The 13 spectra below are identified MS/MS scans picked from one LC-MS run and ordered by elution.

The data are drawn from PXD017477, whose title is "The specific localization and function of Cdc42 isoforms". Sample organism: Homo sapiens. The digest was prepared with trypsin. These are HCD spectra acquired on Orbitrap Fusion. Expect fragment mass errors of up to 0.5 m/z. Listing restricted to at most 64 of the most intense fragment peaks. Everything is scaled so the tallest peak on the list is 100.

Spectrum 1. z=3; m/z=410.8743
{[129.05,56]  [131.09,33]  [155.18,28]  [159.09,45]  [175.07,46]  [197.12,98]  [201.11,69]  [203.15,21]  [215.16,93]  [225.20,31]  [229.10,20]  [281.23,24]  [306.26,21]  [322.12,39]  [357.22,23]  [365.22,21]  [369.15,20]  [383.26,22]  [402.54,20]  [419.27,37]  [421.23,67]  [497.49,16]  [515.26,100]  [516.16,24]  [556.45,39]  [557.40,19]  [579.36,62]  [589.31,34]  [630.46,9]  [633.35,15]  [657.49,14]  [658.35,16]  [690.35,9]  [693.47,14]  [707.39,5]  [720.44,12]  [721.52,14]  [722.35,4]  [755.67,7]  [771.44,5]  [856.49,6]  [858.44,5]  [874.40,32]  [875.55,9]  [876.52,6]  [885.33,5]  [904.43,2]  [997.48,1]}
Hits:
1. KDLCNTHLMR (fairly high, 90%)
Assigned peaks: 175.07 y1, 556.45 y4, 419.27 y3, 874.40 y7, 357.22 b3, 306.26 y2, 557.40 y4+i, 658.35 b6-NH3, 657.49 y5, 875.55 y7+i, 856.49 y7-H2O, 771.44 y6

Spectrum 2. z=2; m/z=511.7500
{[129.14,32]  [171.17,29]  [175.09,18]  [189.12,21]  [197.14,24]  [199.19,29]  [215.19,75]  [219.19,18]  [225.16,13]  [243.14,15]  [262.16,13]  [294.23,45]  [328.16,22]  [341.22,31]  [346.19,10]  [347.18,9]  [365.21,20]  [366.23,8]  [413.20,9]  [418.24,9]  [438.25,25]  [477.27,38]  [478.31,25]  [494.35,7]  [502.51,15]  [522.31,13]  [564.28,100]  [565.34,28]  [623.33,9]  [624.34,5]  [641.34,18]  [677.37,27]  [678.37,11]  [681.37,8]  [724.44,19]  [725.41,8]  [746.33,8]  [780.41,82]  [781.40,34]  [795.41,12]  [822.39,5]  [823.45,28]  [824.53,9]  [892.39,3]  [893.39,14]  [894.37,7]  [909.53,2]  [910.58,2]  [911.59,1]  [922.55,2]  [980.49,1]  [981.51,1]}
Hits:
1. ELCLSSQSR (fairly high, 90%)
Assigned peaks: 564.28 y5, 780.41 y7, 215.19 a2, 477.27 y4, 781.40 y7+i, 565.34 y5+i, 677.37 y6, 438.25 y8-H2O^2, 328.16 b3-H2O, 175.09 y1, 243.14 b2, 893.39 y8, 225.16 b2-H2O, 262.16 y2, 678.37 y6+i, 346.19 b3, 894.37 y8+i

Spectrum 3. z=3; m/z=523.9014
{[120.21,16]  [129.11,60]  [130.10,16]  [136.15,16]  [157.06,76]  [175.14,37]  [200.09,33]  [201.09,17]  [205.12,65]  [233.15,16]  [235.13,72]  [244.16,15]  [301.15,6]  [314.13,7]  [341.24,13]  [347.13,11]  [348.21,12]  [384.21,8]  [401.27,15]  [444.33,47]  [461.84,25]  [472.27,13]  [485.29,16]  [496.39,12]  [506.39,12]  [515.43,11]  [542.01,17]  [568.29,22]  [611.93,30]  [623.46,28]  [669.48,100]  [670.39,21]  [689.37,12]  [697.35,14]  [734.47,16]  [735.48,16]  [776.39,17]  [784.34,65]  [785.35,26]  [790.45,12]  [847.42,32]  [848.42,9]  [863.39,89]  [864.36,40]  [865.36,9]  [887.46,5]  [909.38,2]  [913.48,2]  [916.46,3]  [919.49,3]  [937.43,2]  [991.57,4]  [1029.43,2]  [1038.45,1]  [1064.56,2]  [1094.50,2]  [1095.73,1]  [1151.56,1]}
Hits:
1. TMDAGCKPYMAPER (fairly high, 90%)
Assigned peaks: 669.48 y12^2, 863.39 y7, 157.06 y1-H2O, 205.12 a2, 864.36 y7+i, 175.14 y1, 611.93 y11^2, 233.15 b2, 136.15 imm(Y), 401.27 y3, 472.27 y4, 496.39 y8^2, 689.37 b13-H2O^2 or b7-H2O, 348.21 b3, 991.57 y8, 1094.50 y9, 1151.56 y10

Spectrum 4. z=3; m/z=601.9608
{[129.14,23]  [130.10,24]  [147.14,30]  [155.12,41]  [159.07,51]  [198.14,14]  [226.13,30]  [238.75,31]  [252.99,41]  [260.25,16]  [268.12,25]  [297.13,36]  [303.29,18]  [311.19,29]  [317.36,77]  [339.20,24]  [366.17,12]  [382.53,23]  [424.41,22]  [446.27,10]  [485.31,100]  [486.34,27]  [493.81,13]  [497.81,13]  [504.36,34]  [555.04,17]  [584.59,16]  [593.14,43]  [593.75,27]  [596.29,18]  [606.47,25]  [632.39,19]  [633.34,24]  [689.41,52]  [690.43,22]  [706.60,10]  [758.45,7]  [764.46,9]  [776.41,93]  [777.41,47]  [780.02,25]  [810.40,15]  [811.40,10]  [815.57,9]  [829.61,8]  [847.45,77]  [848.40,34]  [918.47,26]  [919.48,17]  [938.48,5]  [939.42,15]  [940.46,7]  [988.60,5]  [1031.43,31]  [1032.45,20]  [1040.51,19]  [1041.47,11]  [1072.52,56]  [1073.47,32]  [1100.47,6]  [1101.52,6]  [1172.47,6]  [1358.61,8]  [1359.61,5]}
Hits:
1. IRPHEMTENCFWIK (fairly high, 90%)
Assigned peaks: 317.36 b5^2, 159.07 imm(W), 593.14 y4, 252.99 b4^2, 297.13 y4^2, 504.36 b4, 147.14 y1, 606.47 b10^2, 339.20 a3, 130.10 y1-NH3, 633.34 b5, 129.14 y1-H2O, 424.41 b7-H2O^2, 1040.51 y8, 596.29 p-H2O^3, 555.04 b9^2, 260.25 y2, 939.42 y7, 810.40 y6, 497.81 b8^2, 1041.47 y8+i, 446.27 y3, 811.40 y6+i, 764.46 b6, 829.61 b13^2, 1358.61 b11, 940.46 y7+i, 1359.61 b11+i

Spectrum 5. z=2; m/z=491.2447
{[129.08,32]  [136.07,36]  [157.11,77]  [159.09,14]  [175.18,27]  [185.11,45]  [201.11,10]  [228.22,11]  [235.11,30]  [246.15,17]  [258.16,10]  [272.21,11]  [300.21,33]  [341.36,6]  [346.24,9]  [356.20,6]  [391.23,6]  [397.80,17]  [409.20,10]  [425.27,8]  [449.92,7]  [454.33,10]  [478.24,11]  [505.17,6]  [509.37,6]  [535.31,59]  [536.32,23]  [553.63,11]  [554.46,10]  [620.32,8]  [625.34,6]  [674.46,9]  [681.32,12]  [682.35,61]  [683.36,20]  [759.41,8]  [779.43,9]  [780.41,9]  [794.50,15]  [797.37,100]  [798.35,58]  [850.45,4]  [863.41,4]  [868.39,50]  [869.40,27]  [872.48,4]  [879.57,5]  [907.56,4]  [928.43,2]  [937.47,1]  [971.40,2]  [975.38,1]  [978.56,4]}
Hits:
1. LADFGSCLR (fairly high, 90%)
Assigned peaks: 797.37 y7, 157.11 a2, 682.35 y6, 535.31 y5, 798.35 y7+i, 868.39 y8, 185.11 b2, 300.21 b3, 869.40 y8+i, 175.18 y1, 536.32 y5+i, 683.36 y6+i, 272.21 a3, 478.24 y4, 779.43 a8 or y7-H2O, 391.23 y3, 850.45 y8-H2O

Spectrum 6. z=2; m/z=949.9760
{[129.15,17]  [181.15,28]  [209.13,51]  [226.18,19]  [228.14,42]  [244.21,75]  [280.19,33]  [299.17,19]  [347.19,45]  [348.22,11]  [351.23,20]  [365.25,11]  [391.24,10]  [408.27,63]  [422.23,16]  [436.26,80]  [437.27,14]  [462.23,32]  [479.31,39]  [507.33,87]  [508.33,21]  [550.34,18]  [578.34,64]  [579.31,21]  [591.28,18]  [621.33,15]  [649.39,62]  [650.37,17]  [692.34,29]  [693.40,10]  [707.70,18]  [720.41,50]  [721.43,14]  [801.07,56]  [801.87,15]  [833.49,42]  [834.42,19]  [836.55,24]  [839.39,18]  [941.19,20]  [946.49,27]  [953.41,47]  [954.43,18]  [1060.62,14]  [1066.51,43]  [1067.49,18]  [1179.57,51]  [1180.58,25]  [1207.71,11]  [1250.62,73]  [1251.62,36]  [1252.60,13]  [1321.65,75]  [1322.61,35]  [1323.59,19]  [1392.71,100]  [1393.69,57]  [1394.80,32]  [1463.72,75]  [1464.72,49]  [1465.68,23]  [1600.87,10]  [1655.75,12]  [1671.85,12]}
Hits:
1. VQAHAAAALINFTEDCPK (fairly high, 90%)
Assigned peaks: 1392.71 y13, 507.33 b5, 436.26 b4, 1321.65 y12, 244.21 y2, 1463.72 y14, 1250.62 y11, 578.34 b6, 649.39 b7, 1393.69 y13+i, 801.07 y15^2, 1179.57 y10, 720.41 b8, 1464.72 y14+i, 953.41 y8, 347.19 y3, 1066.51 y9, 228.14 b2, 833.49 b9, 479.31 a5, 1251.62 y11+i, 1322.61 y12+i, 462.23 y4, 692.34 y6, 946.49 b10, 1180.58 y10+i, 836.55 y16^2, 508.33 b5+i, 579.31 b6+i, 941.19 p-H2O^2, 299.17 b3, 834.42 b9+i, 226.18 y2-H2O, 591.28 y5, 839.39 y7, 954.43 y8+i, 1067.49 y9+i, 550.34 a6, 129.15 y1-H2O, 650.37 b7+i, 621.33 a7, 1060.62 b11, 721.43 b8+i, 437.27 b4+i, 1671.85 y16, 1655.75 b16, 1207.71 b12, 1600.87 y15, 693.40 y6+i

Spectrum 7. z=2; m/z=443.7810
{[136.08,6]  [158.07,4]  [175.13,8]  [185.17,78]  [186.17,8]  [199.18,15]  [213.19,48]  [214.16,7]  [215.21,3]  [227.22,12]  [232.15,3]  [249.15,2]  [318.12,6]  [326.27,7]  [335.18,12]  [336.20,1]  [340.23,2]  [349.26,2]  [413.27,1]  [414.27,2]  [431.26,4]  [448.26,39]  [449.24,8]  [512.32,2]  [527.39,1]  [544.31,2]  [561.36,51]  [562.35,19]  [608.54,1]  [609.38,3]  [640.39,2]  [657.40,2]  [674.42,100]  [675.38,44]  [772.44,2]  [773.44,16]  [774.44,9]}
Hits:
1. IVILLCGR (fairly high, 90%)
Assigned peaks: 674.42 y6, 185.17 a2, 561.36 y5, 213.19 b2, 675.38 y6+i, 448.26 y4, 562.35 y5+i, 773.44 y7, 335.18 y3, 774.44 y7+i, 449.24 y4+i, 175.13 y1, 326.27 b3, 318.12 y3-NH3, 158.07 y1-NH3, 431.26 y4-NH3, 232.15 y2, 657.40 y6-NH3, 544.31 y5-NH3

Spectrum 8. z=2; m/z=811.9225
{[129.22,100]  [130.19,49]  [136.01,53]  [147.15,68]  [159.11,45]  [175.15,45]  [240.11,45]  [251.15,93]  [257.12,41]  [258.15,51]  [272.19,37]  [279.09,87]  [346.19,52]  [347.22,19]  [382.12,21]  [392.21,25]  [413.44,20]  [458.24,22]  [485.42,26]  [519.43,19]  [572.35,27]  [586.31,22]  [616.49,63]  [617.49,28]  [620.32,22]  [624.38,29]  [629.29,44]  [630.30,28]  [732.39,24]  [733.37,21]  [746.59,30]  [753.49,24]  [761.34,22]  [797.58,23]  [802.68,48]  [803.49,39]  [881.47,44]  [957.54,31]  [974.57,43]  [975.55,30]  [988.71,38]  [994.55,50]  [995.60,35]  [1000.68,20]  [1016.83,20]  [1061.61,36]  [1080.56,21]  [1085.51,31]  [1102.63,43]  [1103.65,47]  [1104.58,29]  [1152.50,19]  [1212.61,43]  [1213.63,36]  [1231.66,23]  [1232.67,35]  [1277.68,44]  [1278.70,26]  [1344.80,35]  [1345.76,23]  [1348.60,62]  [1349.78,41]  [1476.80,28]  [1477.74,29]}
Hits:
1. MFLEGFRLPGEAQK (high, 99%)
Assigned peaks: 251.15 a2, 279.09 b2, 147.15 y1, 616.49 y11^2, 1348.60 b12, 346.19 y3, 994.55 b8, 802.68 p-H2O^2, 1277.68 b11, 881.47 b7, 629.29 y6, 1102.63 y10, 257.12 y2-H2O, 1349.78 b12+i, 995.60 b8+i, 1344.80 y12, 746.59 y13^2, 1477.74 b13+i, 1476.80 b13, 1278.70 b11+i, 392.21 b3, 1345.76 y12+i, 1231.66 y11, 458.24 y4-NH3

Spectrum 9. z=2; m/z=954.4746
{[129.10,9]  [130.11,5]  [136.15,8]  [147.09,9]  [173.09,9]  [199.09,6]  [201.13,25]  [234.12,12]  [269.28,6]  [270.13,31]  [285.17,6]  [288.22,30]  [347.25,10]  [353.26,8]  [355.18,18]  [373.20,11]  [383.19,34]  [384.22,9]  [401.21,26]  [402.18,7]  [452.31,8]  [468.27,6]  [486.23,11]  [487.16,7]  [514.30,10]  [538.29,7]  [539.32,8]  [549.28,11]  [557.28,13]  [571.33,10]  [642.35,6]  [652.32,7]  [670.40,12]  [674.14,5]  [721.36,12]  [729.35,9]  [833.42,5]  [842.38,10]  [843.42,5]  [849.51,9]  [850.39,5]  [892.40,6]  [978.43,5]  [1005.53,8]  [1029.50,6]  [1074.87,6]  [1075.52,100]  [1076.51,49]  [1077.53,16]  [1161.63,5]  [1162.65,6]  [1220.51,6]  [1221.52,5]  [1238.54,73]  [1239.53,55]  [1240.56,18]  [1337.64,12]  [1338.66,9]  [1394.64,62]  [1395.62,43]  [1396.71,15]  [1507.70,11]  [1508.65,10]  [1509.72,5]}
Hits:
1. AESLIGVYPEQGDCVISK (fairly high, 90%)
Assigned peaks: 1075.52 y10, 1238.54 y11, 1394.64 y13, 1239.53 y11+i, 1076.51 y10+i, 1395.62 y13+i, 383.19 b4-H2O, 270.13 b3-H2O, 288.22 b3, 401.21 b4, 201.13 b2, 234.12 y2, 1337.64 y12, 721.36 y7, 670.40 b7, 549.28 y5, 486.23 a5, 373.20 a4, 1507.70 y14, 1508.65 y14+i, 571.33 b6, 514.30 b5, 347.25 y3, 147.09 y1, 173.09 a2, 1338.66 y12+i, 849.51 y8, 384.22 b4-H2O+i, 129.10 y1-H2O, 136.15 imm(Y), 652.32 b7-H2O, 402.18 b4+i, 538.29 y10^2, 642.35 a7, 1220.51 y11-H2O, 833.42 b8, 850.39 y8+i, 978.43 y9

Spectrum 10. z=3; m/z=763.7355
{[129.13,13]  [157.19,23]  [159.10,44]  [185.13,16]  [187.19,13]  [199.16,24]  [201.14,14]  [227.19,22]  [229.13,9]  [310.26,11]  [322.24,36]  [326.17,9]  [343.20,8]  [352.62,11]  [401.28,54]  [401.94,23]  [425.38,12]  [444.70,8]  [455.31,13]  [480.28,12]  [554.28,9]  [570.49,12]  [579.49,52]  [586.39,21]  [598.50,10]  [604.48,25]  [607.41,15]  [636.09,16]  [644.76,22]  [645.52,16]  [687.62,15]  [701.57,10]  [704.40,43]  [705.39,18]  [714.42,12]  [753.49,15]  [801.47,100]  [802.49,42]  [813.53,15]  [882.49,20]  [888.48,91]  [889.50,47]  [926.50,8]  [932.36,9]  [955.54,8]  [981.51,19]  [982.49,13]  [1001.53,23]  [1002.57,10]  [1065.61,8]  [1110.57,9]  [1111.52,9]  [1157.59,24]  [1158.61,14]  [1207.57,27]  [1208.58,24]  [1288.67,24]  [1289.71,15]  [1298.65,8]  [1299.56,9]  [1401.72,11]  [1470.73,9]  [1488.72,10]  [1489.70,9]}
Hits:
1. EKLRDLLSSDMISPPLGDFR (high, 98%)
Assigned peaks: 801.47 y7, 888.48 y8, 401.28 y7^2, 579.49 b10^2, 889.50 y8+i, 704.40 y6, 802.49 y7+i, 322.24 y2, 1288.67 b11, 1157.59 b10, 157.19 y1-H2O, 1001.53 y9, 644.76 b11^2, 705.39 y6+i, 636.09 b11-H2O^2, 607.41 y5, 1289.71 b11+i, 1158.61 b10+i, 570.49 b10-H2O^2, 1401.72 b12, 701.57 b12^2, 1002.57 y9+i, 1488.72 b13, 1489.70 b13+i, 1470.73 b13-H2O, 955.54 b8, 343.20 a3, 926.50 b17^2

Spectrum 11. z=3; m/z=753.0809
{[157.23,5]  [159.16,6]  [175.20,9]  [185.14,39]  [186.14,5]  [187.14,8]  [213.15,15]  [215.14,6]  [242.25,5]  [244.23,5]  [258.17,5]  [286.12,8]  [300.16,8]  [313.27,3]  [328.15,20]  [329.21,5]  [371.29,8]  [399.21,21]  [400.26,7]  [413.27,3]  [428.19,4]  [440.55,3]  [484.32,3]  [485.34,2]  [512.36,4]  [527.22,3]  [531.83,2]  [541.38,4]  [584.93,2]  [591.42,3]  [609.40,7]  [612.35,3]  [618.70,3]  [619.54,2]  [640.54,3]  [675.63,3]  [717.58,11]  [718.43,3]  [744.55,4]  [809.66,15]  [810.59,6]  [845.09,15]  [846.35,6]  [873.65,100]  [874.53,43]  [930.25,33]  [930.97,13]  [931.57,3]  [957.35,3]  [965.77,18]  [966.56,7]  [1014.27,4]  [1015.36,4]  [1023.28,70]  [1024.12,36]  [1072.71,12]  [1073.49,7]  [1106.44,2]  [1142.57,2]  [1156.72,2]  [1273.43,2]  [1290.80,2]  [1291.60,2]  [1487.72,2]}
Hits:
1. IVDAIGAIAGSSLEQTTWLRR (fairly high, 90%)
Assigned peaks: 873.65 y16^2, 1023.28 y19^2, 185.14 a2, 930.25 y17^2, 399.21 b4, 328.15 b3, 965.77 y18^2, 213.15 b2, 809.66 y14^2, 845.09 y15^2, 1072.71 y20^2, 717.58 y12^2, 175.20 y1, 300.16 a3, 400.26 b4+i, 159.16 imm(W), 541.38 a6, 512.36 b5, 313.27 y2-H2O, 584.93 b13^2

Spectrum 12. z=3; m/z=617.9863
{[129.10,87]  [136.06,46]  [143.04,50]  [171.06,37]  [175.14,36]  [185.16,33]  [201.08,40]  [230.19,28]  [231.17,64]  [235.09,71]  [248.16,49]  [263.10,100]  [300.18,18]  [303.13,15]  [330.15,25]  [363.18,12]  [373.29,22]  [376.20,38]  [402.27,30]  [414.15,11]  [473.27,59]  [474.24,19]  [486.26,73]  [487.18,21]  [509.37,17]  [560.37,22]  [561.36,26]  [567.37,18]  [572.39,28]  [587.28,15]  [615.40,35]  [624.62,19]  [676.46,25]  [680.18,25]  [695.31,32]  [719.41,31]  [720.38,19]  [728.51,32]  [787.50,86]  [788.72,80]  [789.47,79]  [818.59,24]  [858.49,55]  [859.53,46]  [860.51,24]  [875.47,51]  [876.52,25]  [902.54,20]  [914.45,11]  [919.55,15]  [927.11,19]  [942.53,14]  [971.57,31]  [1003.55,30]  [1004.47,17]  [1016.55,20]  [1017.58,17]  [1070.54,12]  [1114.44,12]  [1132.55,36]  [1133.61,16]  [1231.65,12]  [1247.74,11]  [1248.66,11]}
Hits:
1. QFPCEPFKFLEPTLR (fairly high, 90%)
Assigned peaks: 486.26 y4, 875.47 y7, 248.16 a2, 175.14 y1, 615.40 y5, 728.51 y6, 1003.55 y8, 876.52 y7+i, 373.29 b3, 487.18 y4+i, 624.62 y10^2, 1004.47 y8+i, 303.13 b5^2, 587.28 b5-H2O, 1247.74 y10

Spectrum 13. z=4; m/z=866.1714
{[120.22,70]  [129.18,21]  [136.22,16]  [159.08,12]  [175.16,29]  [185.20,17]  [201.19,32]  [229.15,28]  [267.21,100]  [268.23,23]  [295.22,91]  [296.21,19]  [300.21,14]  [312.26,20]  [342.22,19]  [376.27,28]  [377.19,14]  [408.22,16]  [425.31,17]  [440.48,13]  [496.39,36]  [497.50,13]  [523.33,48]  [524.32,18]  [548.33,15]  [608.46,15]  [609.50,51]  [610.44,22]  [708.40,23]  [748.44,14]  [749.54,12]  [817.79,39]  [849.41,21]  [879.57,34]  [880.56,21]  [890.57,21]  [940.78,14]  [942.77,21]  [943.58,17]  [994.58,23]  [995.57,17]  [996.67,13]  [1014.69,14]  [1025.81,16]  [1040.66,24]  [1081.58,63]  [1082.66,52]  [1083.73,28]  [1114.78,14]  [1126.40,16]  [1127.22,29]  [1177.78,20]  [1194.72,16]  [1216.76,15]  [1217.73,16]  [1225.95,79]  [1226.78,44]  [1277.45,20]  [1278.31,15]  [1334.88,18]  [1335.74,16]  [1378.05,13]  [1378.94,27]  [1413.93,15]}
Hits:
1. FFLDIASDCPTSDAVNHSLSFISDGNVLALHR (fairly high, 90%)
Assigned peaks: 267.21 a2, 295.22 b2, 1225.95 y23^2, 120.22 imm(F), 1081.58 y10, 1082.66 y10+i, 609.50 y5, 523.33 b4, 817.79 y23^3, 496.39 y4, 879.57 y8, 175.16 y1, 708.40 y6, 994.58 y9, 610.44 y5+i, 880.56 y8+i, 312.26 y2, 1277.45 y24^2, 524.32 b4+i, 1334.88 y25^2, 425.31 y3, 995.57 y9+i, 1194.72 y11, 1025.81 y19^2, 408.22 b3, 1216.76 y23-H2O^2, 1413.93 y27^2, 940.78 y17^2, 1378.05 b26^2 or y26^2, 497.50 y4+i, 440.48 y8^2